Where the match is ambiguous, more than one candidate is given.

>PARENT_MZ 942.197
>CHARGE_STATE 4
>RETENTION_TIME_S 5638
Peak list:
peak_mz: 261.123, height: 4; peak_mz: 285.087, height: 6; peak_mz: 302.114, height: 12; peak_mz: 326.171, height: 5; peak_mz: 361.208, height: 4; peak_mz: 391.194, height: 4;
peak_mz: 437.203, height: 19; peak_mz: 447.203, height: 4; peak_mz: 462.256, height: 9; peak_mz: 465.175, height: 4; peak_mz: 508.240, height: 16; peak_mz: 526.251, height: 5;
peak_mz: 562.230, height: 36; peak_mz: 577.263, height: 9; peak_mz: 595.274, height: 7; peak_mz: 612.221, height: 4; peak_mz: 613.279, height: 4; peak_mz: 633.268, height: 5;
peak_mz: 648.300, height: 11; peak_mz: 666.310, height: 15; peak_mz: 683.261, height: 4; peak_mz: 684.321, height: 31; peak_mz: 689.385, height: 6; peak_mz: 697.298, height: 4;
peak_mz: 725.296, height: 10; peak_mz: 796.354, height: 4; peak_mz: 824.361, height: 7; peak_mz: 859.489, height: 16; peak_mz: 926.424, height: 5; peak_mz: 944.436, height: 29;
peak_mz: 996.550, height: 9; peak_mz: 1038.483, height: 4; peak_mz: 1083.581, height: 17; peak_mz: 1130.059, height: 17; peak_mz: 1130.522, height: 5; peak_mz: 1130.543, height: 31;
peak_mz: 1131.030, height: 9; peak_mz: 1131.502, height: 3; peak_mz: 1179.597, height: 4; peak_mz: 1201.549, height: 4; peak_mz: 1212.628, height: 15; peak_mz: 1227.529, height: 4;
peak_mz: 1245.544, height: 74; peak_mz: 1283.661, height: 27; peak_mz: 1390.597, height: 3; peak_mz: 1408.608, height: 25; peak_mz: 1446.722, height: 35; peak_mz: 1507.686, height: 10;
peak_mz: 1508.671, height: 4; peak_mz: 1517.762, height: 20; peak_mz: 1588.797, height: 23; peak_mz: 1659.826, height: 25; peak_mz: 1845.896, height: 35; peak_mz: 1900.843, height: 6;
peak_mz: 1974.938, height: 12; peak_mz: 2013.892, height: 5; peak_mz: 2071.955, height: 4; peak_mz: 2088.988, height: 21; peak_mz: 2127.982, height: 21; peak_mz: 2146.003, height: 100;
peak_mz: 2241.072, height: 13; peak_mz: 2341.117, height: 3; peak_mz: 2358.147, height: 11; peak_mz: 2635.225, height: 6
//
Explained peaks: 261.12 int(PY) | 302.11 int(WD) | 326.17 int(PLD) | 361.21 y3 | 437.20 b4-H2O | 447.20 int(PYW) | 462.26 y4 | 465.18 int(YWD) | 508.24 b5-H2O | 526.25 b5 | 562.23 int(PYWD) | 595.27 b6-H2O | 613.28 b6 | 666.31 b7-H2O | 684.32 b7 | 689.39 y6 | 725.30 int(PYWDY) | 824.36 int(PYWDYV) | 859.49 y8 | 926.42 b9-H2O | 944.44 b9 | 996.55 y9 | 1083.58 y10 | 1130.06 y22 2+ | 1130.52 b10 | 1179.60 y23 2+ | 1212.63 y11 | 1227.53 b11-H2O | 1245.54 b11 | 1283.66 y12 | 1390.60 b12-H2O | 1408.61 b12 | 1446.72 y13 | 1507.69 b13 | 1517.76 y14 | 1588.80 y15 | 1659.83 y16 | 1845.90 y18 | 1974.94 y19 | 2071.96 y20-NH3 | 2088.99 y20 | 2127.98 y21-H2O | 2146.00 y21 | 2241.07 y22-H2O | 2341.12 y23-NH3 | 2358.15 y23
Matches: {"EPLDASAPYWDYVIGNEGEAAAYAESHGLNITDVK": 0.99}
Modified residues: none
Molecular formula: C168H245N41O58
Monoisotopic mass: 3764.7482 Da
Explained intensity: 86%
Bond coverage: 24 of 34
Organism: Sordaria macrospora
Precursor neutral mass: 3764.759 Da

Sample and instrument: Taxonomy: Sordaria macrospora. Recorded for this sample: strain: R19027 (wild type); genotype: wild type; genome: PRJNA391581; material: mycelium; time: 7 days; medium: BMM liquid medium; method: trypsin digestion, pH 8. Digested with trypsin.